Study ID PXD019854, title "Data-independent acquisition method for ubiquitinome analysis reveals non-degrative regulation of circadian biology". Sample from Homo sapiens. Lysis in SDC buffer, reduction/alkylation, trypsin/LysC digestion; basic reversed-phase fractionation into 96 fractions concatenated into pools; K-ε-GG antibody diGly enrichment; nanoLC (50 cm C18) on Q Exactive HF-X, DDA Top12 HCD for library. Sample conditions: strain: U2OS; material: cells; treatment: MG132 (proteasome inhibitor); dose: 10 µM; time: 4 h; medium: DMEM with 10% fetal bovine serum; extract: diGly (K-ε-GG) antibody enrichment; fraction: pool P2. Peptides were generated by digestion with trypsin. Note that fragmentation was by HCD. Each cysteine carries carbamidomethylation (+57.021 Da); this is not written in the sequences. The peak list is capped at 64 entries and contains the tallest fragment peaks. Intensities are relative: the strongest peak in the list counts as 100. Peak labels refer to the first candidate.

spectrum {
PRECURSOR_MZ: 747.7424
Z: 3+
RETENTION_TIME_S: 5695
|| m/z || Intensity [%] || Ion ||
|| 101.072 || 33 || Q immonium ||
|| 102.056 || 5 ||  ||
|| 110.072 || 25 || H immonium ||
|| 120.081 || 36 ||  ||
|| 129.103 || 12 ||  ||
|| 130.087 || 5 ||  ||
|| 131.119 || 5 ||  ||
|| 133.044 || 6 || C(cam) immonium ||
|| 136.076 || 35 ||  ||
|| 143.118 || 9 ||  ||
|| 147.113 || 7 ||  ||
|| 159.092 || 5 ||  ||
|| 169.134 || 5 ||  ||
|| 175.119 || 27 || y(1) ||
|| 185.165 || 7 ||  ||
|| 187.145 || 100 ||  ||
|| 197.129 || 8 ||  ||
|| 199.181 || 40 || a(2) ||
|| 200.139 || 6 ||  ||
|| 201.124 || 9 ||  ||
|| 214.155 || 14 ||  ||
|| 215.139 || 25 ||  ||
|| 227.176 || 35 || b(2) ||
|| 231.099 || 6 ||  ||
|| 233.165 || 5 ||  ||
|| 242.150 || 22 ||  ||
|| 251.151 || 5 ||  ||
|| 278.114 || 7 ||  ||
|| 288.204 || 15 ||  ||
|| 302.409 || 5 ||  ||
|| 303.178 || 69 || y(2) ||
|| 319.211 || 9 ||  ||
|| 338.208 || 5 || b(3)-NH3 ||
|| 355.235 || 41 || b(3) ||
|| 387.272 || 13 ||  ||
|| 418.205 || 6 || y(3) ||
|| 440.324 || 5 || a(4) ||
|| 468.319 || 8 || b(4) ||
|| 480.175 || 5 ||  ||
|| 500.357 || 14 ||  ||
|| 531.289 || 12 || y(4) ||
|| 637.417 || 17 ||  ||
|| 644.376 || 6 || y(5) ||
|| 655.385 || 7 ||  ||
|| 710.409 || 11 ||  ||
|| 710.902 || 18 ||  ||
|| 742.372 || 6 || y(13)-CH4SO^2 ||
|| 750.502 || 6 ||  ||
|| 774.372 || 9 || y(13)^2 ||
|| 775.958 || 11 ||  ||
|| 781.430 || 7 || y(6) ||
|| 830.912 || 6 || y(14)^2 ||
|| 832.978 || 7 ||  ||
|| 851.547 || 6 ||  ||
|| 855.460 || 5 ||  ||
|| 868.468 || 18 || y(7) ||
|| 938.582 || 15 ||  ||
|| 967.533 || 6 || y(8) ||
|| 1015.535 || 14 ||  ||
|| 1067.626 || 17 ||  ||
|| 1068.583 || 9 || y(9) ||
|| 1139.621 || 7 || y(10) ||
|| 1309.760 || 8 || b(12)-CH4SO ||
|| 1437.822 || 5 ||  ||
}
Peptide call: ILQILLCM(+15.99)TATVSHILDQR (prob. 0.99)
PTMs: oxidation on M8 | Formula: C97H169N27O29S2 | Matched intensity: 42% | Backbone bonds with an ion: 15 of 18 | Protein's organism: Homo sapiens | Precursor neutral mass: 2240.205 Da